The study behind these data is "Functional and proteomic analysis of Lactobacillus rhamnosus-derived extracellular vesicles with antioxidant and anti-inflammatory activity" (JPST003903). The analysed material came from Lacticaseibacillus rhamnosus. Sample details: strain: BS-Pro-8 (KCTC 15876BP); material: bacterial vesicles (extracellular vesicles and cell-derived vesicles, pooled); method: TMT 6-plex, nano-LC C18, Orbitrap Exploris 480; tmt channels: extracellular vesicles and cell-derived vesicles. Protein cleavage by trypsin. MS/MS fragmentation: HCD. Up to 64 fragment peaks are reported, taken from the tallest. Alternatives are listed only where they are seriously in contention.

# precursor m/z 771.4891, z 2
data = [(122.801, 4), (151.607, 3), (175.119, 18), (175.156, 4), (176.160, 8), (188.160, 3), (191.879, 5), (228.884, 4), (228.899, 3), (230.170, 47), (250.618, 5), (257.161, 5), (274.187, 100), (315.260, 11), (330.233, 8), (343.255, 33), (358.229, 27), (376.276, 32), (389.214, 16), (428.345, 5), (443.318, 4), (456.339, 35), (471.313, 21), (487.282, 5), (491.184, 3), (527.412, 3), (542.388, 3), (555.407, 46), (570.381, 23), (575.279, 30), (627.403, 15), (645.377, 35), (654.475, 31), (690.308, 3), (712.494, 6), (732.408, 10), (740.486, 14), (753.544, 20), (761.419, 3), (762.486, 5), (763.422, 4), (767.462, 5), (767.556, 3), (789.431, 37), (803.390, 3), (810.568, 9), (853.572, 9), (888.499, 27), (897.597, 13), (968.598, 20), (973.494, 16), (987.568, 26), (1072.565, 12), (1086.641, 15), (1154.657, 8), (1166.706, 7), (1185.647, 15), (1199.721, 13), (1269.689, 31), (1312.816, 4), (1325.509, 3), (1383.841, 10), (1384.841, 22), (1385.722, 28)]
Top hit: [TMT6plex]-LLVVVGSPGDK[TMT6plex] [99%]
Calculated monoisotopic mass: 1540.9594 Da | Precursor mass error: +2.7 ppm | Intensity explained: 46% | Bond coverage: 8 of 10 | Source protein: UDP-N-acetylmuramyl-tripeptide synthetase (murE, A0A7Y7UI80) | Protein positions: 398-408 | Protein's organism: Lacticaseibacillus rhamnosus | Precursor neutral mass: 1540.964 Da | Residues the ladder does not order: P8-D10
Peak assignments: 376.276 is y1, 645.377 is y4, 732.408 is y5, 789.431 is y6, 888.499 is y7, 987.568 is y8, 1086.641 is y9, 1199.721 is y10, 343.255 is b1, 456.339 is b2, 555.407 is b3, 654.475 is b4, 753.544 is b5, 810.568 is b6, 897.597 is b7, 1166.706 is b10, 315.260 is a1, 428.345 is a2, 527.412 is a3, 762.486 is prec-18^2, 230.170 is tag ion
Further peaks fit a co-eluting peptide: [TMT6plex]-QLVGILDADDVR (2+), giving 175.119 is y1, 274.187 is y2, 389.214 is y3, 471.313 is b2, 570.381 is b3, 575.279 is y5, 627.403 is b4, 690.308 is y6, 740.486 is b5, 803.390 is y7, 853.572 is b6, 968.598 is b7, 973.494 is y9, 1072.565 is y10, 1154.657 is b9, 1185.647 is y11, 1269.689 is b10